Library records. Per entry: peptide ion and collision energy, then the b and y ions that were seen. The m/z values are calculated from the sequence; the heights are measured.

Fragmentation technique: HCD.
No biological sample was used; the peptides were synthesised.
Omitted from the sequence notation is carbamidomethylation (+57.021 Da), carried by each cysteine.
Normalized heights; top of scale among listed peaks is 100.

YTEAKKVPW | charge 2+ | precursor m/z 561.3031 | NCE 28
205.097	11 [y(1)],
265.118	18 [b(2)],
302.150	100 [y(2)],
364.726	2 [y(6) 2+],
394.161	4 [b(3)],
401.218	6 [y(3)],
429.248	13 [y(7) 2+],
459.258	13 [b(8) 2+],
465.198	6 [b(4)],
479.771	38 [y(8) 2+],
529.313	5 [y(4)],
593.293	3 [b(5)],
657.408	15 [y(5)],
721.388	11 [b(6)],
728.445	13 [y(6)],
820.456	58 [b(7)],
857.488	19 [y(7)],
958.536	5 [y(8)]

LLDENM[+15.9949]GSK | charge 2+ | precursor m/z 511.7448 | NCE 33
147.113	4 [y(1)],
227.175	16 [b(2)],
234.145	3 [y(2)],
291.166	10 [y(3)],
342.202	4 [b(3)],
438.202	8 [y(4)],
455.203	2 [y(8) 2+],
552.245	14 [y(5)],
681.287	18 [y(6)],
732.323	86 [b(6)],
796.314	100 [y(7)],
909.398	29 [y(8)]

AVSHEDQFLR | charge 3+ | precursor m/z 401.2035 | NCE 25
171.113	11 [b(2)],
175.119	10 [y(1)],
258.145	3 [b(3)],
288.203	12 [y(2)],
395.204	5 [b(4)],
435.271	18 [y(3)],
472.733	23 [y(7) 2+],
516.249	100 [y(8) 2+],
563.330	8 [y(4)],
565.783	19 [y(9) 2+],
639.273	4 [b(6)],
678.357	9 [y(5)],
767.332	4 [b(7)],
807.400	28 [y(6)]

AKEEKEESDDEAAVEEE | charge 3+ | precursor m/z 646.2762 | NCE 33
148.060	100 [y(1)],
200.139	13 [b(2)],
277.103	20 [y(2)],
329.182	7 [b(3)],
406.146	7 [y(3)],
458.225	11 [b(4)],
505.214	3 [y(4)],
523.735	3 [b(9) 2+],
581.249	17 [b(10) 2+],
586.320	8 [b(5)],
645.770	29 [b(11) 2+],
681.289	61 [b(12) 2+],
715.362	7 [b(6)],
716.807	65 [b(13) 2+],
766.342	12 [b(14) 2+],
830.863	5 [b(15) 2+],
844.405	9 [b(7)],
931.437	3 [b(8)],
1046.464	4 [b(9)],
1161.491	4 [b(10)],
1290.533	4 [b(11)],
1361.570	5 [b(12)],
1432.607	9 [b(13)]

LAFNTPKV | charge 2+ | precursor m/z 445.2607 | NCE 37
118.086	4 [y(1)],
185.128	23 [b(2)],
246.181	29 [y(2)],
343.234	100 [y(3)],
444.282	17 [y(4)],
558.325	9 [y(5)],
705.393	18 [y(6)],
776.430	20 [y(7)]